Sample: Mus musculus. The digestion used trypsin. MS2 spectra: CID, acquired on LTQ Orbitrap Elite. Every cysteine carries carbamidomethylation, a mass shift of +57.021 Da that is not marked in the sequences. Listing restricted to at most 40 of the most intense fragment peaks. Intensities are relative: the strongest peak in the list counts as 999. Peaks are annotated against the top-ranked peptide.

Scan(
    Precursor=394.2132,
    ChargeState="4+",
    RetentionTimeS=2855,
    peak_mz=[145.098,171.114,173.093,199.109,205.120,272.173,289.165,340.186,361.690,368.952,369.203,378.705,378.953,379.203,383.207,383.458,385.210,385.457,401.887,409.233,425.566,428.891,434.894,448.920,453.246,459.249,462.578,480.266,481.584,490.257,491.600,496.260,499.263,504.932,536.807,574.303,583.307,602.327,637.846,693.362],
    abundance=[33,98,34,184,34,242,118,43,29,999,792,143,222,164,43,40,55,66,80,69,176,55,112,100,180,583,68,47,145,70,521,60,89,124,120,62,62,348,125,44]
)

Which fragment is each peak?
272.173,y2 +PR
409.233,y3 +H
205.120,y3^2
480.266,y4 +A
289.165,y5^2 +P
536.807,y9^2
602.327,y10^2 +M
401.887,y10^3
637.846,y11^2 +A
425.566,y11^3
459.249,y12^3 +T
491.600,y13^3 +P
368.952,y13^4
199.109,b2 +TP
499.263,b9^2
583.307,b11^2 +PA
434.894,b12^3 +H
490.257,b9-H2O^2
574.303,b11-H2O^2
171.114,a2
145.098,int(TA-CO)
173.093,int(TA)
383.207,int(RPE)
369.203,y13^4 isotope

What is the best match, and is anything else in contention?
TPTAMIRPEPAHPR
Probability correct: 99%